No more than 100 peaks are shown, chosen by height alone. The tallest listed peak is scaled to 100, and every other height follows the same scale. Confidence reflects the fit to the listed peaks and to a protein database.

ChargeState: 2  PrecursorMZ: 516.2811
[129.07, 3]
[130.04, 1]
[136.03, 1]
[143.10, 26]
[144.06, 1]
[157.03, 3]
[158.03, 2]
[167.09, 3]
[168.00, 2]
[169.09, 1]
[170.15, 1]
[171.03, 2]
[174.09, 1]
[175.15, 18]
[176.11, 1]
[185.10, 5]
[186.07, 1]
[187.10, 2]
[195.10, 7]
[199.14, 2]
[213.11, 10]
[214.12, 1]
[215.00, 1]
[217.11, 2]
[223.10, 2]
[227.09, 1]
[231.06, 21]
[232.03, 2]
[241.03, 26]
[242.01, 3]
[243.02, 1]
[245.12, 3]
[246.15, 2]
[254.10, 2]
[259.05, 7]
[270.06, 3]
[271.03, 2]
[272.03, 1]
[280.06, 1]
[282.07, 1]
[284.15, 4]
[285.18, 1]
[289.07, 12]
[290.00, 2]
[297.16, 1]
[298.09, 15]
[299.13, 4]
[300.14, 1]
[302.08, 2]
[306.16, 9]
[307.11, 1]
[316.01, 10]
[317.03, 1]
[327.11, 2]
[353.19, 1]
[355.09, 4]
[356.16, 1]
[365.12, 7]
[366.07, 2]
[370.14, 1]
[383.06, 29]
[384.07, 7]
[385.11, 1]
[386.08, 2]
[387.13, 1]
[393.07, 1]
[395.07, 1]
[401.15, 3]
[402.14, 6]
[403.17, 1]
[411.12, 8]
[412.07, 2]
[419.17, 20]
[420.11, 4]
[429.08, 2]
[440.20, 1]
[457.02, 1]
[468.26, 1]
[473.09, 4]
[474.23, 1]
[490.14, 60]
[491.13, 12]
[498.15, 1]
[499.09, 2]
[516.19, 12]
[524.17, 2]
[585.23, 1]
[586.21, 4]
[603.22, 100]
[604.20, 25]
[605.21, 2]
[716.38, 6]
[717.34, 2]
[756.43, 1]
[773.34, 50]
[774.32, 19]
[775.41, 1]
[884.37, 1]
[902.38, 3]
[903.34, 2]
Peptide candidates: {"EEK[+42.0106]IAIMR": "99%"}
Mods: acetylation on K3
Elemental formula: C44H78N12O14S
Calculated mass: 1030.5481 Da
Precursor error: -0.5 ppm
Cleavages seen: 7 of 7
Protein match: Serine/threonine-protein kinase SMG1 (Smg1, Q8BKX6)
Taxon: Mus musculus
Residues whose order the peaks leave open: none
Fragment matches: {"157.03": "y1-18", "175.15": "y1", "231.06": "a2", "241.03": "b2-18", "259.05": "b2", "289.07": "y2-17", "306.16": "y2", "402.14": "y3-17", "403.17": "y3-17 iso1", "411.12": "b3-18", "419.17": "y3", "420.11": "y3 iso1", "490.14": "y4", "491.13": "y4 iso1", "524.17": "b4-18", "586.21": "y5-17", "603.22": "y5", "604.20": "y5 iso1", "773.34": "y6", "774.32": "y6 iso1", "902.38": "y7", "903.34": "y7 iso1"}

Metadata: Sample species: Mus musculus. Instrument | Orbitrap Fusion Lumos. Low-resolution MS/MS; allow 0.5 m/z on fragment masses.